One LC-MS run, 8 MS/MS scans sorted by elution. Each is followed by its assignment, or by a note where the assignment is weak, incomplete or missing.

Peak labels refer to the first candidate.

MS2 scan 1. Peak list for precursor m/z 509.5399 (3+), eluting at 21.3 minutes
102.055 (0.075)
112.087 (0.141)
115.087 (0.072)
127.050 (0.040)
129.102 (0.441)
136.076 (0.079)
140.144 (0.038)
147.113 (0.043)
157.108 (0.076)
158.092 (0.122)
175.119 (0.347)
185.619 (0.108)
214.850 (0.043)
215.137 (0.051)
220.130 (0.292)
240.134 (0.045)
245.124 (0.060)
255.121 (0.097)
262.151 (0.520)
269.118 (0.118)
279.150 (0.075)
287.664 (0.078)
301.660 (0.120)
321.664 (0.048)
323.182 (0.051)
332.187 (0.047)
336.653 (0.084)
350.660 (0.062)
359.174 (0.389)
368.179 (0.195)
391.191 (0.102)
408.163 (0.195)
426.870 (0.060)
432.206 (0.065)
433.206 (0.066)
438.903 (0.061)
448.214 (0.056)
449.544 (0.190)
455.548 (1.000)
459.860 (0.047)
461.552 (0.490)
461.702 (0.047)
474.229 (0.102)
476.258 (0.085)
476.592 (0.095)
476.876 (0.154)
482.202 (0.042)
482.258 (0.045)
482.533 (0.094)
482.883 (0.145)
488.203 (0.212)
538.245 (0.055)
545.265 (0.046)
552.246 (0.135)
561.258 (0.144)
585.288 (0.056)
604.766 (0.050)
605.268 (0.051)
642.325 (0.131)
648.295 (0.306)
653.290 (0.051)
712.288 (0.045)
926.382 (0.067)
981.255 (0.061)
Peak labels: y1 +R = 175.119 | y2 +S = 262.151 | y3 +E = 391.191 | y6 +SSM[Oxidation] = 712.288 | b3^2 +RGR = 185.619 | b4^2 +S[Phospho] = 269.118 | b6^2 +YD = 408.163 | y1-H2O = 157.108 | y1-NH3 = 158.092 | y2-NH3 = 245.124 | y4-CH4SO = 474.229 | y5-CH4SO = 561.258 | y6-CH4SO = 648.295 | y8-CH4SO = 926.382 | b4-H3PO4^2 = 220.130 | b5-H3PO4^2 = 301.660 | b6-H3PO4^2 = 359.174 | parent-H3PO4^3 = 476.876 | parent-CH4SO^3 = 488.203 | Imm-E = 102.055 | Imm-R-NH3 = 112.087 | Imm-Y = 136.076
Likeliest peptide: RGRS[Phospho]YDSSM[Oxidation]ESR (near certain)
Elemental formula: C55H92N21O26PS; Mass error: -0.1 ppm

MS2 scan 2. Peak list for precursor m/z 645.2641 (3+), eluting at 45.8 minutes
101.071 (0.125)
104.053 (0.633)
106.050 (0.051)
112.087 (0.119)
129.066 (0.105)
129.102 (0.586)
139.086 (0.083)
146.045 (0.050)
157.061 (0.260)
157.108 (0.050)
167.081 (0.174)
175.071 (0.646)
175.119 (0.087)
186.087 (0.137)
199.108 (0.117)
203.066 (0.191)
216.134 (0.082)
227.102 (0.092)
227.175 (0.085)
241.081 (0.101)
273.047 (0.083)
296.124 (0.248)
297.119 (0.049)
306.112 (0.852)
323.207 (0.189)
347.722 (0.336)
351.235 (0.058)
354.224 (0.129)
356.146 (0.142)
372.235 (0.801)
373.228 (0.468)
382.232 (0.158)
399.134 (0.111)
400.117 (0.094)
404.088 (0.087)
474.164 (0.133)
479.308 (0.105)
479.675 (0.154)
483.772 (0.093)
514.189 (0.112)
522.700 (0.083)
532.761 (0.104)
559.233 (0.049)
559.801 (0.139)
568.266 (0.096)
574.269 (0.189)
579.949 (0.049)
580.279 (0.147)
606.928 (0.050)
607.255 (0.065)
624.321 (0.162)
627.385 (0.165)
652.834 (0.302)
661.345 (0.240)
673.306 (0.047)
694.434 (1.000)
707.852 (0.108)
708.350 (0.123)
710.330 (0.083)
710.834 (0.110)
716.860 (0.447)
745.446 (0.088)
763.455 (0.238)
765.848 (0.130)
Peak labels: y1 +S = 106.050 | y2 +S[Phospho] = 273.047 | y3 +M = 404.088 | b2 +SK = 216.134 | b3 +R = 372.235 | b6 +PPK = 694.434 | b6^2 = 347.722 | b11^2 = 673.306 | b13^2 +GQ = 765.848 | y2-H3PO4 = 175.071 | y3-H3PO4 = 306.112 | b2-NH3 = 199.108 | b3-H2O = 354.224 | b7-H3PO4 = 763.455 | b7-H3PO4^2 = 382.232 | b10-H3PO4^2 = 559.801 | b11-H3PO4^2 = 624.321 | b12-H3PO4^2 = 652.834 | b13-H3PO4^2 = 716.860 | internal-GQ = 186.087 | internal-PE = 227.102 | internal-PPK = 323.207 | internal-PEE = 356.146 | internal-KRPP = 479.308 | Imm-Q = 101.071 | Imm-M = 104.053 | Imm-R-NH3 = 112.087
Likeliest peptide: SKRPPKS[Phospho]PEEEGQMS[Phospho]S (toss-up) / SKRPPKS[Phospho]PEEEGQMSS[Phospho] (toss-up)
Localization is not certain.

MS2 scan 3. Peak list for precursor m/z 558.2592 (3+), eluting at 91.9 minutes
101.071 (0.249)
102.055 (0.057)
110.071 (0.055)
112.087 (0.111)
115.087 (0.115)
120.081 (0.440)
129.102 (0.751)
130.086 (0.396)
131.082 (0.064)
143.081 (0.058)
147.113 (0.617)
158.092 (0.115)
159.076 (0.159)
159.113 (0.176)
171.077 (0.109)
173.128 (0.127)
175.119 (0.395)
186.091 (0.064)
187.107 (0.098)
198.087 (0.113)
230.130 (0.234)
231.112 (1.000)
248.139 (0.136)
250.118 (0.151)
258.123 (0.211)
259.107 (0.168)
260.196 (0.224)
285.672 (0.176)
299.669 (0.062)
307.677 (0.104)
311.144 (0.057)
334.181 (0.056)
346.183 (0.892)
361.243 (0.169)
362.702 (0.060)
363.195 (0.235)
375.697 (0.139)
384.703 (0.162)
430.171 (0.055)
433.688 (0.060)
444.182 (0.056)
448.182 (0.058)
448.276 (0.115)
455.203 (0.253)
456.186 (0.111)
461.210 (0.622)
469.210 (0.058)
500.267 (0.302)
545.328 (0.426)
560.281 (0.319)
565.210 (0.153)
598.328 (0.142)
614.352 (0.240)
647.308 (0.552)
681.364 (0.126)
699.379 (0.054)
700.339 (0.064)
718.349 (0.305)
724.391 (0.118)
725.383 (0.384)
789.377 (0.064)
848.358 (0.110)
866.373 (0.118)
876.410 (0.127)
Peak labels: y1 +R = 175.119 | y3 +GN = 346.183 | y4 +D = 461.210 | y4^2 = 231.112 | y5 +V = 560.281 | y6 +S = 647.308 | y7 +A = 718.349 | y8 +A = 789.377 | y9 +S = 876.410 | y1-NH3 = 158.092 | y4-NH3 = 444.182 | y7-H2O = 700.339 | b5-H2O = 565.210 | b6-H3PO4 = 598.328 | b6-H3PO4^2 = 299.669 | b7-H3PO4 = 699.379 | b8-H2O = 866.373 | b8-H2O^2 = 433.688 | b9-H2O^2 = 469.210 | Imm-R-NH3 = 112.087
Likeliest peptide: S[Phospho]RTASLTSAASVDGNR (toss-up) / SRT[Phospho]ASLTSAASVDGNR (long shot) / SRTAS[Phospho]LTSAASVDGNR (long shot)
Localization is not certain.

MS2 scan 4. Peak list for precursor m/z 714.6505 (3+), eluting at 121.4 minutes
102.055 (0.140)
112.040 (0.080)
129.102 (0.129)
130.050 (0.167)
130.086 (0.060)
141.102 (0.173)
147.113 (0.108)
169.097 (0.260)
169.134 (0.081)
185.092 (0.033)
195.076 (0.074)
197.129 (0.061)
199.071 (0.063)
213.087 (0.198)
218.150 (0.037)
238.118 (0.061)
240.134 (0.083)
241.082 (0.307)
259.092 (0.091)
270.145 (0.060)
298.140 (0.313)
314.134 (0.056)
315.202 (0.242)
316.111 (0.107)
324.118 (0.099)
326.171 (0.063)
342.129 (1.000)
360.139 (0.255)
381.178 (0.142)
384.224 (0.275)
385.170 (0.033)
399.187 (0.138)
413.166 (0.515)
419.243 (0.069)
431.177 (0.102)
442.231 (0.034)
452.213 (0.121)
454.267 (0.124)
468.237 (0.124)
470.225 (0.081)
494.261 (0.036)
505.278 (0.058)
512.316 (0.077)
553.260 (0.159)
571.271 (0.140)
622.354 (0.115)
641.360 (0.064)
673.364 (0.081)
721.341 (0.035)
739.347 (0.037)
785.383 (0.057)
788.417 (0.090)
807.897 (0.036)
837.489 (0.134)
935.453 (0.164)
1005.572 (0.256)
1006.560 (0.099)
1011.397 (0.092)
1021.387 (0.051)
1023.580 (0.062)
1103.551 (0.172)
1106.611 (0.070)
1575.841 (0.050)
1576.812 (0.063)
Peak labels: y1 +K = 147.113 | y2 +A = 218.150 | y3 +P = 315.202 | y6 +EKS[Phospho] = 739.347 | y8 +PV = 935.453 | y8^2 = 468.237 | y10 +PA = 1103.551 | y1-H2O = 129.102 | y1-NH3 = 130.086 | y4-H3PO4 = 384.224 | y5-H3PO4 = 512.316 | y6-H3PO4 = 641.360 | y8-H3PO4 = 837.489 | y8-H3PO4^2 = 419.243 | y10-H3PO4 = 1005.572 | y11-H3PO4 = 1106.611 | y16-H3PO4 = 1575.841 | y16-H3PO4^2 = 788.417 | b2-H3PO4 = 199.071 | b10-H2O = 1021.387 | internal-APA = 240.134 | internal-TAP = 270.145 | internal-PAE = 298.140 | internal-PVE = 326.171 | internal-ETAP = 399.187 | internal-PVEK = 454.267 | internal-PAETA = 470.225 | internal-PAPVE = 494.261 | internal-PAETAT = 571.271 | internal-PAPVEK = 622.354 | Imm-E = 102.055
Likeliest peptide: S[Phospho]ETAPAETATPAPVEKS[Phospho]PAK (likely) / SET[Phospho]APAETATPAPVEKS[Phospho]PAK (long shot)
Localization is not certain.

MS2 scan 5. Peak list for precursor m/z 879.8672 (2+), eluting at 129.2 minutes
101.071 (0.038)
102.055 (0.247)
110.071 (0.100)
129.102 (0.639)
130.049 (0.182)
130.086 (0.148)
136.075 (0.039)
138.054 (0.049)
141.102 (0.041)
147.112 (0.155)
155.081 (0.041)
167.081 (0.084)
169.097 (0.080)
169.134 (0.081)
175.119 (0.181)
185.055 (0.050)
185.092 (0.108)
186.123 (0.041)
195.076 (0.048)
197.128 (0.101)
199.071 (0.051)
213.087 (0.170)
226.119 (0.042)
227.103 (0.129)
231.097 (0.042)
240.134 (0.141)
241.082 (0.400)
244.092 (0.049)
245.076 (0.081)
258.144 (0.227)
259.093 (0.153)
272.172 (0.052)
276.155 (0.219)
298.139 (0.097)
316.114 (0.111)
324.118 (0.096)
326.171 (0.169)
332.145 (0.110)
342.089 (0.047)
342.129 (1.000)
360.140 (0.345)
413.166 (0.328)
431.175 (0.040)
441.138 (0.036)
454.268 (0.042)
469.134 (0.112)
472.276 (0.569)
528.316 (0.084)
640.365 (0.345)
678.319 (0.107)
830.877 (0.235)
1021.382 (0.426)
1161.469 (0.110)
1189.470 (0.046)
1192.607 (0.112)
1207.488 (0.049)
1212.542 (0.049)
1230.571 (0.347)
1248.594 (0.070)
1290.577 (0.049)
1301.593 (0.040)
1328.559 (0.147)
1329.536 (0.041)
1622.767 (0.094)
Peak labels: y1 +K = 147.112 | y2 +E = 276.155 | y4 +PV = 472.276 | y6 +PA = 640.365 | b4 = 469.134 | y1-H2O = 129.102 | y1-NH3 = 130.086 | y2-H2O = 258.144 | y4-H2O = 454.268 | y12-H3PO4 = 1192.607 | b2-H3PO4 = 199.071 | b10-H3PO4 = 1021.382 | b12-H3PO4 = 1189.470 | a4 = 441.138 | parent-H3PO4^2 = 830.877 | internal-APA = 240.134 | internal-PAE = 298.139 | internal-PVE = 326.171 | Imm-E = 102.055
Likeliest peptide: S[Phospho]ETAPAETAT[Phospho]PAPVEK (toss-up) / S[Phospho]ETAPAET[Phospho]ATPAPVEK (long shot) / SET[Phospho]APAETAT[Phospho]PAPVEK (long shot) / SET[Phospho]APAET[Phospho]ATPAPVEK (long shot)
Localization is not certain.

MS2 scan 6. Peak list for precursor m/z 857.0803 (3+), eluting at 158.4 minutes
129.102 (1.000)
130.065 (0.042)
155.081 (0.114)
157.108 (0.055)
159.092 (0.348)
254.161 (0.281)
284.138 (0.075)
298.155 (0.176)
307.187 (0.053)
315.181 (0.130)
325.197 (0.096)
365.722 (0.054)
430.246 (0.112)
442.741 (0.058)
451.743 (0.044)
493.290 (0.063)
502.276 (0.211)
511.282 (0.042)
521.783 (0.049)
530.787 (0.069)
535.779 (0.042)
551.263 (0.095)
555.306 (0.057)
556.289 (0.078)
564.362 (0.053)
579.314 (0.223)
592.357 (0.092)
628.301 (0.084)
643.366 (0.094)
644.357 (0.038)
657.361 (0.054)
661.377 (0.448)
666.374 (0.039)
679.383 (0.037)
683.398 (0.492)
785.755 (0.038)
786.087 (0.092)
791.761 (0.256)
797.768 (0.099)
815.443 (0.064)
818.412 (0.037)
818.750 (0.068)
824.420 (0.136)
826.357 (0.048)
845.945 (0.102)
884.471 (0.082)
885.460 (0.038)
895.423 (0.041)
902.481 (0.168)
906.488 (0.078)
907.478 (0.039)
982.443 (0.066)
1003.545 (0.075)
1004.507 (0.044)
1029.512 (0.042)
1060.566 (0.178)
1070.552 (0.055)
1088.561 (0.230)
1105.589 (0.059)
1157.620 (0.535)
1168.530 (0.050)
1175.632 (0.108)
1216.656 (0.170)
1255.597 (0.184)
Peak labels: y3 +PWK = 430.246 | y5 +PR = 683.398 | y9^2 = 551.263 | y11 +PG = 1255.597 | y11^2 = 628.301 | b2 +RP = 254.161 | b3 +A = 325.197 | b5 +PA = 493.290 | b6 +V = 592.357 | y1-H2O = 129.102 | y2-H2O = 315.181 | y5-NH3 = 666.374 | y8-H3PO4 = 906.488 | y9-H3PO4 = 1003.545 | y9-H3PO4^2 = 502.276 | y10-H3PO4 = 1060.566 | y10-H3PO4^2 = 530.787 | y11-H3PO4 = 1157.620 | y11-H3PO4^2 = 579.314 | y12-H3PO4^2 = 643.366 | b3-H2O = 307.187 | b7-H3PO4 = 661.377 | b9-H3PO4 = 815.443 | b9-H2O = 895.423 | b10-H3PO4 = 902.481 | b10-H2O = 982.443 | b10-H3PO4^2 = 451.743 | b11-H3PO4 = 1088.561 | b11-H2O = 1168.530 | b12-H3PO4 = 1216.656 | b13-H3PO4^2 = 657.361 | a6 = 564.362 | parent-H3PO4^3 = 824.420 | internal-PG = 155.081 | internal-PW = 284.138 | internal-PGSWK = 556.289 | Imm-W = 159.092
Likeliest peptide: RPAPAVS[Phospho]PGSWKPGPPGS[Phospho]PRPWK (likely) / RPAPAVSPGS[Phospho]WKPGPPGS[Phospho]PRPWK (long shot)
Localization is not certain.

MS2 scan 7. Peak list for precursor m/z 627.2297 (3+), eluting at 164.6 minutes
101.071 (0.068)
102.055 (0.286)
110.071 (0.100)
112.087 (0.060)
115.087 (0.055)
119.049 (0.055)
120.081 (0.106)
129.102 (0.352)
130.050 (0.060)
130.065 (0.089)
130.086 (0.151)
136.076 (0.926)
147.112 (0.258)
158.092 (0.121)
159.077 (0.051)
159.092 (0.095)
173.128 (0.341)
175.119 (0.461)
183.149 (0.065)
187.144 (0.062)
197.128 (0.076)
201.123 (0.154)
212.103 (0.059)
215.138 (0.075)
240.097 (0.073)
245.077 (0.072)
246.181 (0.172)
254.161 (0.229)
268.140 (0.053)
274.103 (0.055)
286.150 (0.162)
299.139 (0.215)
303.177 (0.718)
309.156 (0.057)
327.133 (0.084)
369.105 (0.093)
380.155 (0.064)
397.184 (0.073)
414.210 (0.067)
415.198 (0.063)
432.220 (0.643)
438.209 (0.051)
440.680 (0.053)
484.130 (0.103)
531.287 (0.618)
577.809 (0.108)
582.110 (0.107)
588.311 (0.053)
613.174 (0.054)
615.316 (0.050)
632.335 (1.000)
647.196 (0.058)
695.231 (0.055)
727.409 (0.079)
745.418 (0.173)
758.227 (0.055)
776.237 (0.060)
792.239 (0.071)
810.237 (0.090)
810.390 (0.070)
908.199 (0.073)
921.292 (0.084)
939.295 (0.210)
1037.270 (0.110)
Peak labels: y1 +R = 175.119 | y2 +Q = 303.177 | y3 +E = 432.220 | y4 +V = 531.287 | y5 +T = 632.335 | y6 +L = 745.418 | b2 +YY = 327.133 | y1-NH3 = 158.092 | y2-NH3 = 286.150 | y3-H2O = 414.210 | y6-H2O = 727.409 | b8-H3PO4 = 1037.270 | a2 = 299.139 | internal-TV-CO = 173.128 | internal-LT-CO = 187.144 | internal-LT-H2O = 197.128 | internal-TV = 201.123 | internal-LT = 215.138 | internal-DE = 245.077 | Imm-Q = 101.071 | Imm-E = 102.055 | Imm-R-NH3 = 112.087 | Imm-Y = 136.076
Likeliest peptide: YYS[Phospho]DS[Phospho]DDELTVEQR (very likely)
Elemental formula: C72H108N18O37P2; Mass error: +4.0 ppm

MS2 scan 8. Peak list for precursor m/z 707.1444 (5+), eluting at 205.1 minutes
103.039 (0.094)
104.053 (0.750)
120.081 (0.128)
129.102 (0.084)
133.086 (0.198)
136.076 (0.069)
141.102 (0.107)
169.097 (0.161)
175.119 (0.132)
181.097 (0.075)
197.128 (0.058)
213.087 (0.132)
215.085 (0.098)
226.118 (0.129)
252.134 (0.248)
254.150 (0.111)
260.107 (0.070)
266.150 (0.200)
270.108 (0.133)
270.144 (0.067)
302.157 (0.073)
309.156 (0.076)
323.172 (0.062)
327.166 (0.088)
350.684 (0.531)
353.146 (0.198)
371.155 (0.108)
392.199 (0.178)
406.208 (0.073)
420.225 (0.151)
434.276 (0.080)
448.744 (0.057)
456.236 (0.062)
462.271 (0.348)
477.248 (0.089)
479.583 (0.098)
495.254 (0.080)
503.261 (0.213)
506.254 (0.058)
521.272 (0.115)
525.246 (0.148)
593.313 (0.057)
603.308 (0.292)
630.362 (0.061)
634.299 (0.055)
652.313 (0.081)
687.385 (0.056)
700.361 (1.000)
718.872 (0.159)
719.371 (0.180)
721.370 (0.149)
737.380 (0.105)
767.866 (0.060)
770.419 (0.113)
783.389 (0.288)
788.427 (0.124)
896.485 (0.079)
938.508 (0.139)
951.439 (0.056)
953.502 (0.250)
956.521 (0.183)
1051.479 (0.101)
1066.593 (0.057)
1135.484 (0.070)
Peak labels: y1 +R = 175.119 | y4 +TTE = 506.254 | y5 +P = 603.308 | y5^2 = 302.157 | y6 +P = 700.361 | y6^2 = 350.684 | y9 +GLT[Phospho] = 1051.479 | y14^2 = 767.866 | b3 +GAM = 260.107 | b6 +PPA = 525.246 | b8 +PV = 721.370 | y7-H3PO4 = 783.389 | y7-H3PO4^2 = 392.199 | y8-H3PO4 = 896.485 | y8-H3PO4^2 = 448.744 | y9-H3PO4 = 953.502 | y10-H3PO4 = 1066.593 | y14-H3PO4^2 = 718.872 | internal-PA-CO = 141.102 | internal-PA = 169.097 | internal-PV = 197.128 | internal-PD = 213.087 | internal-PAG = 226.118 | internal-PPG = 252.134 | internal-PPA = 266.150 | internal-PDG = 270.108 | internal-TPA = 270.144 | internal-APPG = 323.172 | internal-PAGT = 327.166 | internal-PDGT = 371.155 | internal-PAPPG = 420.225 | internal-PPAPV = 462.271 | internal-PAGTPA = 495.254 | internal-PPGPAT = 521.272 | Imm-M = 104.053 | y14-H3PO4^2 iso1 = 719.371
Likeliest peptide: GAMPPAPVPAGTPAPPGPATMMPDGTLGLT[Phospho]PPTTER (very likely)
Elemental formula: C151H244N39O50PS3; Mass error: +5.9 ppm

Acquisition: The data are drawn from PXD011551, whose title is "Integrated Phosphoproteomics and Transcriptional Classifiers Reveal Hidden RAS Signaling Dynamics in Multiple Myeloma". The biological source of the sample is Homo sapiens. Phosphoproteomics of human multiple myeloma cell lines to study RAS-related signaling. Here two lines, MM.1S and AMO-1, are profiled in three biological replicates each, label-free. Sample conditions: health: multiple myeloma; strain: AMO-1; extract: phosphopeptide enrichment (Fe3+-IMAC). Cleavage enzyme: trypsin. The instrument in this experiment was Q Exactive Plus; ions were fragmented by HCD.